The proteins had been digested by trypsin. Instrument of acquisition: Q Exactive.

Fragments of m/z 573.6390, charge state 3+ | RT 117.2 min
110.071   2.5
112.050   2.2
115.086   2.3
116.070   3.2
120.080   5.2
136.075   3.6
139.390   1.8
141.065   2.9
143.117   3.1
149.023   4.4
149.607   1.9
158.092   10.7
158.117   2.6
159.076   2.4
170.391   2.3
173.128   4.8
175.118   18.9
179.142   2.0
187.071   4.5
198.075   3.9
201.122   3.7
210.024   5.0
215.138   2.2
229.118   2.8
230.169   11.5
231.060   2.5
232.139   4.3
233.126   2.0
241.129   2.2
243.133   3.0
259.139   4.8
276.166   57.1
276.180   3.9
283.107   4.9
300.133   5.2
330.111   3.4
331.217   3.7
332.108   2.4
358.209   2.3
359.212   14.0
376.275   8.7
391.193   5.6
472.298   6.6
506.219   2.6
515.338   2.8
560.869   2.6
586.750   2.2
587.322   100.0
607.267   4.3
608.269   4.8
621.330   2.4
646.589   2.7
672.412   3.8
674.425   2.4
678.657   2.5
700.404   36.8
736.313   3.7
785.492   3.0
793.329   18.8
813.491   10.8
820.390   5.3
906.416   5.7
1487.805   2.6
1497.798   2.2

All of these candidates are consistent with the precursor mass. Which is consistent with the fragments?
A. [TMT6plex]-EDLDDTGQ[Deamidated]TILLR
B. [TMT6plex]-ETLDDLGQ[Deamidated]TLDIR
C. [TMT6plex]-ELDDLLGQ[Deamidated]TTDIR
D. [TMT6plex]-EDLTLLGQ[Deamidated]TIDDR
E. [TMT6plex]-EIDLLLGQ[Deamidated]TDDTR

Answer E: [TMT6plex]-EIDLLLGQ[Deamidated]TDDTR.

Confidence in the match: 99%
Peaks accounted for: 175.12 = y1, 276.17 = y2, 391.19 = y3, 506.22 = y4, 607.27 = y5, 736.31 = y6, 793.33 = y7, 906.42 = y8, 359.21 = b1, 472.30 = b2, 587.32 = b3, 700.40 = b4, 813.49 = b5, 158.09 = y1-NH3, 259.14 = y2-NH3, 331.22 = a1, 672.41 = a4, 785.49 = a5, 159.08 = GQ[Deamidated]-CO internal, 187.07 = GQ[Deamidated] internal, 201.12 = ID-CO internal, 229.12 = ID internal, 231.06 = DD internal, 332.11 = TDD internal, 230.17 = tag ion